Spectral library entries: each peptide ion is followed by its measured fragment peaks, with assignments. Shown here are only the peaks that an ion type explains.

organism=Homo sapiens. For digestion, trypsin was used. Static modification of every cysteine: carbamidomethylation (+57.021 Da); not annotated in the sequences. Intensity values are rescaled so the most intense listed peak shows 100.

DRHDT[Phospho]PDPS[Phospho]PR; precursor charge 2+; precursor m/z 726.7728
(272.170 9) y2
(438.247 31) y4-98
(524.218 5) b4
(536.223 43) y4
(607.258 19) b5-98
(620.266 3) y10-98^2+
(650.326 5) y6-98
(677.781 100) parent-98^2+
(705.237 4) b5
(717.766 3) parent-18^2+
(748.303 14) y6
(819.332 9) b7-98
(900.286 2) b7-17
(917.317 47) b7
(929.311 2) y7
(1083.392 6) b9-98
Confidence: almost certain